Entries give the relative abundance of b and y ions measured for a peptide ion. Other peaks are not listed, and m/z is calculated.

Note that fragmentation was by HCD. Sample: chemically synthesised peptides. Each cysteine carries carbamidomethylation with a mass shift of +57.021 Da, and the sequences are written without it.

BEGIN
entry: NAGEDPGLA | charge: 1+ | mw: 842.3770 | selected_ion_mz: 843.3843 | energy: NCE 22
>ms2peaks
186.09 , 40 "b2"
357.21 , 999 "y4"
372.15 , 20 "b4"
472.24 , 220 "y5"
487.18 , 330 "b5"
584.23 , 30 "b6"
601.28 , 20 "y6"
641.25 , 90 "b7"
658.30 , 90 "y7"
729.34 , 60 "y8"
754.34 , 599 "b8"
END

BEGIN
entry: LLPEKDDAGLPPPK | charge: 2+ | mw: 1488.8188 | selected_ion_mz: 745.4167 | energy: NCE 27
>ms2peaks
147.11 , 30 "y1"
227.18 , 40 "b2"
244.17 , 80 "y2"
341.22 , 60 "y3"
438.27 , 220 "y4"
519.28 , 50 "y10++"
623.84 , 20 "b12++"
632.33 , 999 "y12++"
679.41 , 20 "y7"
688.87 , 60 "y13++"
909.47 , 40 "y9"
1037.56 , 40 "y10"
1052.56 , 60 "b10"
1263.66 , 110 "y12"
END

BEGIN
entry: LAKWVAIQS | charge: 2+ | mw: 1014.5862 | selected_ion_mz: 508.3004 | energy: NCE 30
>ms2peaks
106.05 , 110 "y1"
185.13 , 240 "b2"
234.11 , 519 "y2"
313.22 , 70 "b3"
335.21 , 100 "b6++"
347.19 , 60 "y3"
391.75 , 50 "b7++"
418.23 , 50 "y4"
455.78 , 30 "b8++"
499.30 , 220 "b4"
517.30 , 20 "y5"
598.37 , 509 "b5"
669.41 , 999 "b6"
782.49 , 519 "b7"
831.47 , 100 "y7"
902.51 , 60 "y8"
END

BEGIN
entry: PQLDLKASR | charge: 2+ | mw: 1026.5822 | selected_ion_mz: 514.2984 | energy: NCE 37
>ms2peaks
175.12 , 210 "y1"
226.12 , 769 "b2"
231.15 , 10 "y4++"
262.15 , 80 "y2"
287.69 , 40 "y5++"
333.19 , 220 "y3"
339.20 , 80 "b3"
345.20 , 30 "y6++"
401.74 , 30 "y7++"
454.23 , 90 "b4"
461.28 , 250 "y4"
465.77 , 40 "y8++"
574.37 , 669 "y5"
689.39 , 599 "y6"
802.48 , 999 "y7"
930.54 , 390 "y8"
END

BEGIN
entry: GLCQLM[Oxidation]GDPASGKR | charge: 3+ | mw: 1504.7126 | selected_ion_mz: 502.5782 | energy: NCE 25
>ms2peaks
171.11 , 200 "b2"
175.12 , 40 "y1"
224.14 , 20 "y4++"
308.18 , 519 "y6++"
331.14 , 150 "b3"
360.24 , 40 "y3"
365.70 , 20 "y7++"
394.21 , 120 "y8++"
447.27 , 120 "y4"
459.20 , 40 "b4"
467.72 , 280 "y9++"
518.30 , 40 "y5"
524.27 , 390 "y10++"
572.29 , 60 "b5"
588.30 , 300 "y11++"
615.36 , 440 "y6"
668.31 , 999 "y12++"
719.32 , 20 "b6"
730.38 , 10 "y7"
787.41 , 80 "y8"
891.37 , 40 "b8"
934.44 , 40 "y9"
1047.53 , 30 "y10"
END

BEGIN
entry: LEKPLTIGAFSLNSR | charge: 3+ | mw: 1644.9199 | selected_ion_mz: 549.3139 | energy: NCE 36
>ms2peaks
175.12 , 150 "y1"
243.13 , 90 "b2"
262.15 , 60 "y2"
362.19 , 40 "y6++"
371.23 , 40 "b3"
376.19 , 350 "y3"
468.28 , 10 "b4"
489.28 , 569 "y4"
576.31 , 999 "y5"
581.37 , 30 "b5"
682.41 , 200 "b6"
723.38 , 509 "y6"
794.42 , 160 "y7"
851.44 , 629 "y8"
923.56 , 90 "b9"
964.52 , 60 "y9"
1065.57 , 20 "y10"
1178.65 , 10 "y11"
1275.71 , 40 "y12"
END